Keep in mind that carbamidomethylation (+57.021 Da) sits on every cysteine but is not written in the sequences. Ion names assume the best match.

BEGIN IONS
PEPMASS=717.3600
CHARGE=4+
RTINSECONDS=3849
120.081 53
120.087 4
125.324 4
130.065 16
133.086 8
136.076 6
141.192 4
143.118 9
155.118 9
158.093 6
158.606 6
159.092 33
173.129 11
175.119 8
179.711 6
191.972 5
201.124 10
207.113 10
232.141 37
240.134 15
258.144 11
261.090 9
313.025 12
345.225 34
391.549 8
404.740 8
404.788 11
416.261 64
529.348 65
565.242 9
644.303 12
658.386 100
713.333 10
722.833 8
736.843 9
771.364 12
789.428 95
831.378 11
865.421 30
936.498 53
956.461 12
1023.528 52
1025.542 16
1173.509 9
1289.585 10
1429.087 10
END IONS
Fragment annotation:
ion	m/z
y1	175.12
y2	232.14
y3	345.23
y4	416.26
y5	529.35
y6	658.39
y7	789.43
y8	936.50
y9	1023.53
b2	201.12
b3	258.14
b13^2	736.84
b16^2	865.42
y1-NH3	158.09
b3-H2O	240.13
b8-NH3	831.38
b14-H2O^2	771.36
b18-H2O^2	956.46
a2	173.13
internal ME	261.09
imm F	120.08
imm Y	136.08
imm W	159.09
Putative IDs:
#1 ISGEQYGIHSDVWSLGISFMELALGR at M+1 | 0.90
PTMs: none
Calculated monoisotopic mass: 2864.4167 Da
Explained intensity: 79%
Bond coverage: 13 of 25
Protein match: Dual specificity mitogen-activated protein kinase kinase 5 (MAP2K5, Q13163)
Residues: 328-353

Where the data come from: Sample from Homo sapiens. Proteolysis: trypsin. Method used for fragmentation: HCD.